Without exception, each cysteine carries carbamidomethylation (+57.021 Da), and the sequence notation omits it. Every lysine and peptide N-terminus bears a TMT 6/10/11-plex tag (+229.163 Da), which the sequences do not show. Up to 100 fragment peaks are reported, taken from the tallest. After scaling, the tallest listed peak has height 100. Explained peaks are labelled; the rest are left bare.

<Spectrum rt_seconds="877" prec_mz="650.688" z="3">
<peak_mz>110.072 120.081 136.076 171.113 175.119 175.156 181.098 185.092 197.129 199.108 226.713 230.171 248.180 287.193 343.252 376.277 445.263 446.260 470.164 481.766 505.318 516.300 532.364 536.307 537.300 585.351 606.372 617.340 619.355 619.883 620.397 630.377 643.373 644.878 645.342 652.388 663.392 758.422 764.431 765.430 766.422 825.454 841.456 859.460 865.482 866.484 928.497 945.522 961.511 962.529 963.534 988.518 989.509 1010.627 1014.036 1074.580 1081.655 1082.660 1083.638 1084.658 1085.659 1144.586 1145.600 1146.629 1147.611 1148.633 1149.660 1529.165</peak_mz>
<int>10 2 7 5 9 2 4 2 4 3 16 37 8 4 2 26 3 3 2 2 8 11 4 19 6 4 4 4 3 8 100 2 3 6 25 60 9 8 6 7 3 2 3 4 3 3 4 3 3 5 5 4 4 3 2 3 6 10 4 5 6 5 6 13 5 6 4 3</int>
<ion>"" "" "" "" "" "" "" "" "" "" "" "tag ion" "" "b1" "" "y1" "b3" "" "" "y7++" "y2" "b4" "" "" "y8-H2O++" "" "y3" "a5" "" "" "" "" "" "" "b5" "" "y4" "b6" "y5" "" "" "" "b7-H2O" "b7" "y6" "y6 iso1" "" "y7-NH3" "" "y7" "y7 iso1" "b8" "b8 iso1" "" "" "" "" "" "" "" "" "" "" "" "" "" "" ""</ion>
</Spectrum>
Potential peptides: {"GSAAELTEPTTGTEK": "fairly high"}
Modifications: only the fixed ones
Molecular formula: C77[13C]8H142N18[15N]2O31
Explained intensity: 33%
Backbone bonds with an ion: 13 of 14
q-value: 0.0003
Observed mass: 1949.042 Da
Residues whose order the peaks leave open: S2-A3

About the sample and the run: Sample origin: Arabidopsis thaliana. The sample: material: whole seedlings. The digesting enzyme was trypsin. Which instrument and fragmentation? Q Exactive and HCD.